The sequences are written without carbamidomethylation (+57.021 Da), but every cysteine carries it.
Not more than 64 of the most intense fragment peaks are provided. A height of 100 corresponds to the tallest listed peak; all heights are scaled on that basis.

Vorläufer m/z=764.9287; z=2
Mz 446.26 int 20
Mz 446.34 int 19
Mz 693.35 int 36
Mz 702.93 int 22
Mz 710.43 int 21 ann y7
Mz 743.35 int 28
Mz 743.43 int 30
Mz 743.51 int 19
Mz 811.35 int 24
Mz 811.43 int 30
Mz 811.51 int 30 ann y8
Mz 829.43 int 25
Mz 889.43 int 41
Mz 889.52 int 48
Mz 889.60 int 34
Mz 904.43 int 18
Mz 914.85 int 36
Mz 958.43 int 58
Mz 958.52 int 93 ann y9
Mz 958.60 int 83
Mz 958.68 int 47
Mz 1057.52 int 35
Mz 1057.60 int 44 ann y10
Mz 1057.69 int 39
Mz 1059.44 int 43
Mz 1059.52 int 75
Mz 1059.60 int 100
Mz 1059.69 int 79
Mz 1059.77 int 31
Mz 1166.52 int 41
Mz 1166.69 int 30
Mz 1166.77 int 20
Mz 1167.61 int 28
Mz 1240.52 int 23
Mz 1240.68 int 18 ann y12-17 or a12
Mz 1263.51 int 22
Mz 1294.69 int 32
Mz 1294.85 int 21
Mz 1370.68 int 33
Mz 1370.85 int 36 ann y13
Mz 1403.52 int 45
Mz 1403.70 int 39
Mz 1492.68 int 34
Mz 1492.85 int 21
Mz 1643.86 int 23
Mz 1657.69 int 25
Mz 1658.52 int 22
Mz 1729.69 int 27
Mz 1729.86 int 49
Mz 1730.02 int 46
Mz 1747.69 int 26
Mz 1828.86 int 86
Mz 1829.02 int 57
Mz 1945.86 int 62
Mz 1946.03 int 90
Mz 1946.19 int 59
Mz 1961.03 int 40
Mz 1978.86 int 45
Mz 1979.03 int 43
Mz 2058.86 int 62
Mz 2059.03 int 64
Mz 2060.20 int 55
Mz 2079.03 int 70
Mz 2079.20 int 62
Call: SALSLVFTQLHAGGK, probability 90%
Modified residues: none
Formula: C69H113N19O20
Share of listed intensity explained: 9%
Backbone bonds with an ion: 5 of 14
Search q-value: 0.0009
From protein: DNA gyrase subunit B (gyrB, A0AAE2EI89)
Position in protein: 88-102
Measured neutral mass: 1527.843 Da

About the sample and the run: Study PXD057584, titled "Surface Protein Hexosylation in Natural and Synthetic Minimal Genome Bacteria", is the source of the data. The study's record names Mycoplasmoides genitalium G37 and Mycoplasma mycoides subsp. capri str. GM12. Sample conditions: strain: JCVI-Syn3A; material: membrane-enriched cell fraction; genotype: synthetic minimal genome; medium: SP4 medium with 3 mg/mL maltose; time: stationary phase; extract: trypsin/Lys-C digest, C18 cleanup. Peptides were generated by digestion with trypsin. Instrument = LTQ Orbitrap Velos Pro. Low-resolution MS/MS; allow 0.5 m/z on fragment masses.